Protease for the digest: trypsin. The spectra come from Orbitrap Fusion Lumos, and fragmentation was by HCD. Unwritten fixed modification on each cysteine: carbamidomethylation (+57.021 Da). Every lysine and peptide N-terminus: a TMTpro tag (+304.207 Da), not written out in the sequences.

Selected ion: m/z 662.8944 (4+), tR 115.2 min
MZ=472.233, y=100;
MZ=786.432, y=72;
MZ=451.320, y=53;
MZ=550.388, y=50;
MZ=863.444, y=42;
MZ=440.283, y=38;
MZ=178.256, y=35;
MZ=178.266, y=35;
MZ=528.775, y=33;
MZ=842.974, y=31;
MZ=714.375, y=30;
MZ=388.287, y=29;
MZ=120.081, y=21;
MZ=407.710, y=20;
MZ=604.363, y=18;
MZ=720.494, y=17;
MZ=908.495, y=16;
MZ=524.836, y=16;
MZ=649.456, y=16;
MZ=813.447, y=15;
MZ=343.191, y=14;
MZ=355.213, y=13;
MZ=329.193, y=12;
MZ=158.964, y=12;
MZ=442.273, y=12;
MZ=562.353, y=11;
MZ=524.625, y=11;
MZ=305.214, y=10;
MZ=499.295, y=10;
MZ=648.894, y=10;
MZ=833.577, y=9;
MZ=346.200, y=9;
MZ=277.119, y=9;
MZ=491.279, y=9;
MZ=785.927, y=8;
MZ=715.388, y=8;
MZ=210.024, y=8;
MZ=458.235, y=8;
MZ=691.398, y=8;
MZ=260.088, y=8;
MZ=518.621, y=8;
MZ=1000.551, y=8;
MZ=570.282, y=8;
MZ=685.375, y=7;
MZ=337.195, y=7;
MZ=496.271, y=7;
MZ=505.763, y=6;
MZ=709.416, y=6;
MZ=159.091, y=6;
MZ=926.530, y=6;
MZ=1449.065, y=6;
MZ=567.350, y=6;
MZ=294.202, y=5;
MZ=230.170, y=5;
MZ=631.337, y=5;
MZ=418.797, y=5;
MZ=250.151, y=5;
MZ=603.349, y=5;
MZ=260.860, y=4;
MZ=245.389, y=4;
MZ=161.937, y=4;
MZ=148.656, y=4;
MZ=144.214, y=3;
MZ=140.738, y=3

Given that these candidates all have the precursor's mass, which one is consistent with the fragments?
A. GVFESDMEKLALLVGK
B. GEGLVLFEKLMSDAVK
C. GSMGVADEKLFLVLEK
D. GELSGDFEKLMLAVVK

Answer: D
The b and y ion matches total 4 for A, 3 for B, 1 for C and 13 for D.

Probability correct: 99%
Peak annotations: 120.081 = Imm-F; 260.088 = int. SGD; 305.214 = cleaved tag; 451.320 = y1; 491.279 = b2; 550.388 = y2; 604.363 = b3; 649.456 = y3; 691.398 = b4; 709.416 = int. FEK; 720.494 = y4; 786.432 = b9^2; 833.577 = y5; 842.974 = b10^2; 863.444 = b6; 908.495 = b11^2; 1000.551 = b13^2